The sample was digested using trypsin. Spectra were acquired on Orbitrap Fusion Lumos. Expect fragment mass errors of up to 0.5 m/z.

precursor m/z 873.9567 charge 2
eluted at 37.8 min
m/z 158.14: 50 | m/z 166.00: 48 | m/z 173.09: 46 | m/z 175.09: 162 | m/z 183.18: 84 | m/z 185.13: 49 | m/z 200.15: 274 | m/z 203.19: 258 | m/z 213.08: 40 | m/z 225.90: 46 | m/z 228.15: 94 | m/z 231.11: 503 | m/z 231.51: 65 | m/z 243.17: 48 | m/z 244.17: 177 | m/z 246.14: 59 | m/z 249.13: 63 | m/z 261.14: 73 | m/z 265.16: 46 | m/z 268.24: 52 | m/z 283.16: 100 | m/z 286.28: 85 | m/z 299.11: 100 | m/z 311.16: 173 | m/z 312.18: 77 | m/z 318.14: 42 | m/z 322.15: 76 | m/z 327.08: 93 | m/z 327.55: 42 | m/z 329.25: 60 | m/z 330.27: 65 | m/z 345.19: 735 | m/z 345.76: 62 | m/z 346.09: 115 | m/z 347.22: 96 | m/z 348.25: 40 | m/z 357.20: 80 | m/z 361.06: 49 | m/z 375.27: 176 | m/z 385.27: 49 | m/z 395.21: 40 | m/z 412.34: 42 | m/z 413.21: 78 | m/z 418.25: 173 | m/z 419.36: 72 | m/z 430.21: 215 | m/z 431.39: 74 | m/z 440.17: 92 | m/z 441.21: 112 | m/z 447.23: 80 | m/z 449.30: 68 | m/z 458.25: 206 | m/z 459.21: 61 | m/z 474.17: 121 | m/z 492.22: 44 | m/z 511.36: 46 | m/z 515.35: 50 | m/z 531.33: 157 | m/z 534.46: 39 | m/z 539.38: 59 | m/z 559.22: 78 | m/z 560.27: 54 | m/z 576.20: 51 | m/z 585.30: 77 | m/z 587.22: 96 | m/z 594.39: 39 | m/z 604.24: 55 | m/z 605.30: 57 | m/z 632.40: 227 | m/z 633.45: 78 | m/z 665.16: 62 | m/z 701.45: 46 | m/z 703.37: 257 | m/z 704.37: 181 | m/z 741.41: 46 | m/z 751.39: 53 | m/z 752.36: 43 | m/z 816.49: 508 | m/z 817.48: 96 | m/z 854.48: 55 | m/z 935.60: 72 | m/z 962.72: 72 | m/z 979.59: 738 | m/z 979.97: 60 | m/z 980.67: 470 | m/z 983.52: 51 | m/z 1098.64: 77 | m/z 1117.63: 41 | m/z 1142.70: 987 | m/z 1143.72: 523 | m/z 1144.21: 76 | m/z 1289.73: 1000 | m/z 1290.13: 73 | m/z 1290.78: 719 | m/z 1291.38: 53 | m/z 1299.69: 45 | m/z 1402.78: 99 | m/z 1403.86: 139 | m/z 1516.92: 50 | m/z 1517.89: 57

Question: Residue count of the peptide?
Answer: 15 amino acid residues.

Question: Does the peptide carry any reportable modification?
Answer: Nope.

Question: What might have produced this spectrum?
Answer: TENIFYYLATIATAR, probability 0.99

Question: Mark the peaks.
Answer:
- 1289.73: y11
- 1142.70: y10
- 979.59: y9
- 345.19: b3
- 1143.72: y10 iso1
- 816.49: y8
- 231.11: b2
- 203.19: a2
- 703.37: y7
- 632.40: y6
- 430.21: a4
- 458.25: b4
- 418.25: y4
- 175.09: y1
- 531.33: y5
- 441.21: b4-NH3
- 1402.78: y12
- 817.48: y8 iso1
- 587.22: b5-H2O
- 347.22: y3
- 228.15: y2-H2O
- 327.08: b3-H2O
- 440.17: b4-H2O
- 633.45: y6 iso1
- 330.27: y3-NH3
- 459.21: b4 iso1
- 329.25: y3-H2O
- 246.14: y2
- 605.30: b5
- 1517.89: y13 iso1
- 751.39: b6-NH3
- 158.14: y1-NH3
- 1516.92: y13
- 213.08: b2-H2O

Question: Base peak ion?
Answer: For m/z 1289.73, the assignment is y11: the last 11 residues (FYYLATIATAR), charge 1+.

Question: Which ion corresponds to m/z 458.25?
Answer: The peak at m/z 458.25 comes from b4, that is, the first 4 residues (TENI), charge 1+.

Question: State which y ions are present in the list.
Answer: y1, y2, y3, y4, y5, y6, y7, y8, y9, y10, y11, y12 and y13.